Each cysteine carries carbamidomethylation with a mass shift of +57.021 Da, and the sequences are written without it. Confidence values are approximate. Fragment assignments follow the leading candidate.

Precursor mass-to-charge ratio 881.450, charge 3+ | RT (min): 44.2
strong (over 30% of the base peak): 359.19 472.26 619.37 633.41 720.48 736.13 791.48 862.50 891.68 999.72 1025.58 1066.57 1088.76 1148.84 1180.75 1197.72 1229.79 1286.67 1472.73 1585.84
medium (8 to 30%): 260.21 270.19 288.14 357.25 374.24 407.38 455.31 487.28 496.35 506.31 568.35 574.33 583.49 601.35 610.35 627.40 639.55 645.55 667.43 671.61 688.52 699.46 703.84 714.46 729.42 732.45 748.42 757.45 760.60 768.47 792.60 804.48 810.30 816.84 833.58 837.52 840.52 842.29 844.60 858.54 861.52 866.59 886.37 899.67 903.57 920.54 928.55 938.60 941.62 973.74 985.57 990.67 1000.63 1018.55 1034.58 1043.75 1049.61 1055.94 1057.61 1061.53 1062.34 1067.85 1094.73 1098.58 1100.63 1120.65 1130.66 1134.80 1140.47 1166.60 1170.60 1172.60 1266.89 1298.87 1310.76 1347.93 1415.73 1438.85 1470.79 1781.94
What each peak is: 260.21 y2, 270.19 b3-H2O, 288.14 b3, 359.19 b4, 407.38 y3, 472.26 b5, 601.35 b6-H2O, 619.37 b6, 633.41 y5, 714.46 b7-H2O, 720.48 y6, 732.45 b7, 736.13 b15++, 791.48 y7, 792.60 y7 isotope, 861.52 b8, 862.50 y8, 891.68 y17++, 1025.58 y9, 1057.61 b10, 1170.60 b11, 1172.60 y10, 1229.79 y11, 1286.67 y12, 1415.73 y13, 1470.79 b15, 1472.73 y14, 1585.84 y15, 1781.94 y17
Plausible peptides:
#1 DTAAIFIEPVLGEGGFYAASPEFLK	99%
Modified residues: none; Molecular formula: C125H184N26O37; Theoretical neutral mass: 2641.3316 Da; Share of listed intensity explained: 47%; Bonds covered: 19 of 24; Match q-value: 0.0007; Measured neutral mass: 2641.328 Da; Stretches of unproven order: D1-A3, P9-V10, P21-E22, L24-K25

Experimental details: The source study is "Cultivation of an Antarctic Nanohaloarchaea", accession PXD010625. Experimental condition: run type: fraction series; organism: Candidatus Nanohaloarchaeum antarcticus with Halorubrum lacusprofundi (enrichment co-culture); material: cells (whole cell protein extract); extract: SDS-PAGE gel slice, in-gel trypsin digest; fraction: gel slice below 52 kDa. Peptides were produced with trypsin as the protease. Spectra were acquired on Orbitrap Fusion Lumos. The fragment scans are low resolution (about ±0.5 m/z).